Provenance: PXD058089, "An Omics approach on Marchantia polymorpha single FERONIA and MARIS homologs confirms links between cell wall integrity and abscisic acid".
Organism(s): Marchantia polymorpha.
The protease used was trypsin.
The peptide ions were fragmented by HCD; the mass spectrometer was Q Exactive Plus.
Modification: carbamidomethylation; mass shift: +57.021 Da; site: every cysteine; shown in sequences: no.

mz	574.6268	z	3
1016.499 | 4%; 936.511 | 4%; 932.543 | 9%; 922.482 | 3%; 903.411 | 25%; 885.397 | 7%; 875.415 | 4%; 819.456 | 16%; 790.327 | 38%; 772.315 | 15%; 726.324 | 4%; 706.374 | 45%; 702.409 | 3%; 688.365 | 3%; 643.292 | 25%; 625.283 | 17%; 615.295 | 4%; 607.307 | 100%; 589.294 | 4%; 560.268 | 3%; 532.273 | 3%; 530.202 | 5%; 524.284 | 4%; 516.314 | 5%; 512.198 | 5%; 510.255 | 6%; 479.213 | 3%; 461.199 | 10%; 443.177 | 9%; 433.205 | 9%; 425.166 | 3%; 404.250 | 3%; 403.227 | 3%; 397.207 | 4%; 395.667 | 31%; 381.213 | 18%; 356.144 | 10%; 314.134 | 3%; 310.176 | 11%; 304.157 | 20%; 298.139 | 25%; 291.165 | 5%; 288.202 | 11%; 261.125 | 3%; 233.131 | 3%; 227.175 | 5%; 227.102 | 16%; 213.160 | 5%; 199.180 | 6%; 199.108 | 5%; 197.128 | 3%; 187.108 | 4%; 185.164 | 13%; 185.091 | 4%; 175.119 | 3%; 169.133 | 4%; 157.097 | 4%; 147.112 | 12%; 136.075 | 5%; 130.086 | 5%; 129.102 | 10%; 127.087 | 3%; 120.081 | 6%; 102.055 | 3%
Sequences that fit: {"SPEESLM[Oxidation]ILVPEAYK": "very strong"}
Modifications: oxidation on M7; Theoretical neutral mass: 1720.8593 Da; Precursor mass error: -0.4 ppm; Explained intensity: 83%; Backbone bonds with an ion: 12 of 14; Species: Marchantia polymorpha
Marked peaks: 102.055 (E immonium), 129.102 (y1-H2O), 130.086 (y1-NH3), 136.075 (Y immonium), 147.112 (y1), 157.097 (a2), 169.133 (VP-CO internal), 185.091 (b2), 185.164 (LV-CO internal), 197.128 (VP internal), 199.108 (PE-CO internal), 199.180 (IL-CO internal), 213.160 (LV internal), 227.102 (PE internal), 227.175 (IL internal), 233.131 (LM[Oxidation]-CO internal), 261.125 (LM[Oxidation] internal), 298.139 (PEA internal), 304.157 (y5 2+), 310.176 (y2), 314.134 (b3), 356.144 (PEE internal), 381.213 (y3), 397.207 (VPEA internal), 425.166 (b4-H2O), 443.177 (b4), 461.199 (PEAY internal), 510.255 (y4), 512.198 (b5-H2O), 589.294 (y5-H2O), 607.307 (y5), 615.295 (a6), 625.283 (b6-H2O), 643.292 (b6), 688.365 (y6-H2O), 706.374 (y6), 726.324 (b7-CH4SO), 772.315 (b7-H2O), 790.327 (b7), 819.456 (y7), 875.415 (a8), 885.397 (b8-H2O), 903.411 (b8), 932.543 (y8), 1016.499 (b9)